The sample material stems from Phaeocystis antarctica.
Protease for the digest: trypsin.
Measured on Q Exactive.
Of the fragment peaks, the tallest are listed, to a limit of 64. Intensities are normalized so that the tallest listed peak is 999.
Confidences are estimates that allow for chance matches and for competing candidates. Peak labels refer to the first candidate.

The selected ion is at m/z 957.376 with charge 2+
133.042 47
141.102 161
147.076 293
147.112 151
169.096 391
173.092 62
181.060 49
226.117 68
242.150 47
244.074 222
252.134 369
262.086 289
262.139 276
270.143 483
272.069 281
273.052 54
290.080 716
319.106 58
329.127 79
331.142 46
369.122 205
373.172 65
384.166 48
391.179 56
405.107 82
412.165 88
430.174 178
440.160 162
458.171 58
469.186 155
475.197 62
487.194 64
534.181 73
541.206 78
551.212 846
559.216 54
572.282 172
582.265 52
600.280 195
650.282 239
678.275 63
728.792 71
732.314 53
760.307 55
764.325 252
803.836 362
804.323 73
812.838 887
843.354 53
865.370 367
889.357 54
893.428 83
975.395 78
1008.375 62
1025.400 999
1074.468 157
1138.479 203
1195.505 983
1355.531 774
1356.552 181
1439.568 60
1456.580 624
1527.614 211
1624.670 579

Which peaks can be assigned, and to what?
147.11 (y1); 262.14 (y2); 391.18 (y3); 551.21 (y4); 650.28 (y5); 764.33 (y6); 865.37 (y7); 1025.40 (y8); 1138.48 (y9); 1195.51 (y10); 1355.53 (y11); 678.28 (y11++); 1456.58 (y12); 728.79 (y12++); 1527.61 (y13); 1624.67 (y14); 812.84 (y14++); 290.08 (b2); 458.17 (b4); 559.22 (b5); 889.36 (b8); 373.17 (y3-H2O); 534.18 (y4-NH3); 1008.38 (y8-NH3); 1439.57 (y12-NH3); 803.84 (y14-H2O++); 804.32 (y14-NH3++); 272.07 (b2-H2O); 369.12 (b3-H2O); 440.16 (b4-H2O); 541.21 (b5-H2O); 262.09 (a2); 430.17 (a4); 141.10 (int. PA-CO); 169.10 (int. PA); 173.09 (int. AT); 252.13 (int. PAT-H2O); 270.14 (int. PAT); 319.11 (int. TC[+57.0215]G); 329.13 (int. C[+57.0215]PA); 331.14 (int. C[+57.0215]GI); 405.11 (int. C[+57.0215]ED); 475.20 (int. C[+57.0215]TNV); 487.19 (int. PATC[+57.0215]G); 600.28 (int. PATC[+57.0215]GI); 133.04 (imm C(cam))

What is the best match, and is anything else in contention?
EC[+57.0215]PATC[+57.0215]GIC[+57.0215]TNVC[+57.0215]EDK
ID confidence: almost certain, 99%
Next best: nothing close

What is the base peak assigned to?
That's y8 at m/z 1025.400, in other words the last 8 residues (CTNVCEDK), charge 1+.